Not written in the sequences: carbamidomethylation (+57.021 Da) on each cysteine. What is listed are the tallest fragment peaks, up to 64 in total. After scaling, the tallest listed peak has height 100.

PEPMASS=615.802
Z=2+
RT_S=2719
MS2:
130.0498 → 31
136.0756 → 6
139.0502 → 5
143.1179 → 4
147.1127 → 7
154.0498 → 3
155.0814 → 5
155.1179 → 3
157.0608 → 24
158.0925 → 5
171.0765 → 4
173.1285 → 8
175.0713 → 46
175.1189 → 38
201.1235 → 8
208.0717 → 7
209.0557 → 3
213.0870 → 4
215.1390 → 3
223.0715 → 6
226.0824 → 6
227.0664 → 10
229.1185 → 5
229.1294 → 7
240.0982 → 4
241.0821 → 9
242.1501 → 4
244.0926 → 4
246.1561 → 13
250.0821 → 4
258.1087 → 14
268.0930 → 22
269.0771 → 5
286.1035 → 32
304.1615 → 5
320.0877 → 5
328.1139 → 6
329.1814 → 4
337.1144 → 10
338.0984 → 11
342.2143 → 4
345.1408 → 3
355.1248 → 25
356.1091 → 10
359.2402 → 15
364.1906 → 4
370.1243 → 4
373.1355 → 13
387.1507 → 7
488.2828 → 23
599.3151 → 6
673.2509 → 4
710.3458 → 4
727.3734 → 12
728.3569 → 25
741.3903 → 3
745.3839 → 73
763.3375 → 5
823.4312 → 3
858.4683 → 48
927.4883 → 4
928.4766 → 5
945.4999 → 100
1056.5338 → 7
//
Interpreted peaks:
175.12 → y1 +R
246.16 → y2 +A
359.24 → y3 +L
488.28 → y4 +E
745.38 → y6 +QE
858.47 → y7 +L
945.50 → y8 +S
286.10 → b2 +[+42.0106]-DQ
373.14 → b3 +S
158.09 → y1-NH3
229.13 → y2-NH3
342.21 → y3-NH3
599.32 → y5-H2O
727.37 → y6-H2O
728.36 → y6-NH3
364.19 → y6-H2O^2+
927.49 → y8-H2O
928.48 → y8-NH3
1056.53 → y9-NH3
268.09 → b2-H2O
269.08 → b2-NH3
355.12 → b3-H2O
356.11 → b3-NH3
130.05 → a1
258.11 → a2
345.14 → a3
173.13 → int SL-CO
201.12 → int SL
242.15 → int LQ
329.18 → int QSL
387.15 → int QEE
Possible identities:
* [+42.0106]-DQSLQEELAR - near certain
Intensity explained: 71%
Protein: Alpha-actinin-2 (ACTN2, P35609)
Residues: 622-631
Taxon: Homo sapiens
Precursor neutral mass: 1229.589 Da
Residues the ladder does not order: D1-Q2, Q5-E6

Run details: The sample comes from Homo sapiens. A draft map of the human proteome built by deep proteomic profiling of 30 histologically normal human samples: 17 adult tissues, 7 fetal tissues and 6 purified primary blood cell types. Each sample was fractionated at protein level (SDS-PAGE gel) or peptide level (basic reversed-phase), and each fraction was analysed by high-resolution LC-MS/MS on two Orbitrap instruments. Experimental condition: clinical group: histologically normal; time: fetal; material: heart; extract: SDS-PAGE gel protein fractionation; method: gel fractionation, LTQ Orbitrap Velos; fraction: 10. Digestion of the proteins employed trypsin. Note that fragmentation was by HCD.